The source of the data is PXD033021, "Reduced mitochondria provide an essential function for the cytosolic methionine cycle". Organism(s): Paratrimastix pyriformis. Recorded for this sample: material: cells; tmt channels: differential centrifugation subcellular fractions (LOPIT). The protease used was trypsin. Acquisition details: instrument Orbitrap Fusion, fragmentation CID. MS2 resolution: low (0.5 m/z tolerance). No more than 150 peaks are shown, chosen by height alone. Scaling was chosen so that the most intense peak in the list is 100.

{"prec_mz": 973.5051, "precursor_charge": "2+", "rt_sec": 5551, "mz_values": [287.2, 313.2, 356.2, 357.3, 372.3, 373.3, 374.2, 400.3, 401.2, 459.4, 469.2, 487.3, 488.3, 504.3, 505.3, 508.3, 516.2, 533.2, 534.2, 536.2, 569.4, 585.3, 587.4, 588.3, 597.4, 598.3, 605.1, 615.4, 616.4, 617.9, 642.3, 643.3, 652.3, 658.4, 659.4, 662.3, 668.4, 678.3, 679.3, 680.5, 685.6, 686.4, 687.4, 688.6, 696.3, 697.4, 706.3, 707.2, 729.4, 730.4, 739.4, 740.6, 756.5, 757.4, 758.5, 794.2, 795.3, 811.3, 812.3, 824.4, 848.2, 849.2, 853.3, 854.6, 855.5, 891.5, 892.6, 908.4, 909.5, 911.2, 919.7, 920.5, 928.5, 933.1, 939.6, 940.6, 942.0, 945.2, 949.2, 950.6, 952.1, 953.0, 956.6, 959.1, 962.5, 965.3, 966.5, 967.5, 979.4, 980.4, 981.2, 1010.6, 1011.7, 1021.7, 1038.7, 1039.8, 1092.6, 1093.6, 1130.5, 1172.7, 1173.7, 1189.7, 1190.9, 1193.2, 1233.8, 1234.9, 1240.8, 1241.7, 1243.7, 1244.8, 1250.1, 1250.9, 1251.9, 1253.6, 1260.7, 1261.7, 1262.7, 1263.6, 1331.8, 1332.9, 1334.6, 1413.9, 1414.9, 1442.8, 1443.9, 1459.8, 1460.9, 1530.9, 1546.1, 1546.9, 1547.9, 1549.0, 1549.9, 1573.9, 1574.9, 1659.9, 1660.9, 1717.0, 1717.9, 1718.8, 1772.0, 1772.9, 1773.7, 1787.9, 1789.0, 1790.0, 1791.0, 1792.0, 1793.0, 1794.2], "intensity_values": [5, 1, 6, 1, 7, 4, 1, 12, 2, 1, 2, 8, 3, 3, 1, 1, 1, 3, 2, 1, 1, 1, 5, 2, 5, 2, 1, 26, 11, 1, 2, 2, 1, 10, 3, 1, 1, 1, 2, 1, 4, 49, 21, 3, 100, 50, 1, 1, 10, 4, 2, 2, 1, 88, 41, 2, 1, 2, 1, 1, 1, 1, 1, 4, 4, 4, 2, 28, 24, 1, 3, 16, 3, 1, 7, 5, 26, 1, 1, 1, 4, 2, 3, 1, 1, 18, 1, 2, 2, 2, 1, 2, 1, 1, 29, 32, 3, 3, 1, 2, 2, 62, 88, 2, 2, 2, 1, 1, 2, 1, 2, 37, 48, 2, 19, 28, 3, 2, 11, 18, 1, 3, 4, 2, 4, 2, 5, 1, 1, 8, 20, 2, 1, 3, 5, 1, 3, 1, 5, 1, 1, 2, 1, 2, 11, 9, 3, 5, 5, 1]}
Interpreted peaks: y(3) (373.3) | y(4) (533.2) | y(5) (696.3) | y(6) (811.3) | y(7) (908.4) | y(9) (1092.6) | y(10) (1189.7) | y(11) (1260.7) | y(12) (1331.8) | y(13) (1459.8) | y(14) (1546.9) | b(1) (287.2) | b(2) (400.3) | b(3) (487.3) | b(4) (615.4) | b(5) (686.4) | b(6) (757.4) | b(7) (854.6) | b(9) (1038.7) | b(11) (1250.9) | b(12) (1413.9) | b(13) (1573.9) | y(3)-NH3 (356.2) | y(7)-NH3 (891.5) | y(11)-NH3 (1243.7) | b(4)-H2O (597.4) | b(6)-H2O (739.4) | a(2) (372.3) | a(4) (587.4) | a(5) (658.4) | a(6) (729.4) | a(8) (939.6) | y(3)-NH3 iso1 (357.3) | y(3) iso1 (374.2) | b(2) iso1 (401.2) | b(3) iso1 (488.3) | b(4) iso1 (616.4) | b(5) iso1 (687.4) | y(5) iso1 (697.4) | b(6) iso1 (758.5) | y(6) iso1 (812.3) | y(7)-NH3 iso1 (892.6) | y(9) iso1 (1093.6) | y(11)-NH3 iso1 (1244.8)
ID: (tmt)-GISQAAPLAPDYC(cam)PTR
Estimated probability: 0.99
Modifications: a TMT 6/10/11-plex tag on the N-terminus and carbamidomethylation on C13
Formula: C82[13C]4H137N22[15N]O26S
Calculated mass: 1944.9930 Da
Precursor error: +1.3 ppm
Bonds covered: 12 of 15
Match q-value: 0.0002
Taxon: Paratrimastix pyriformis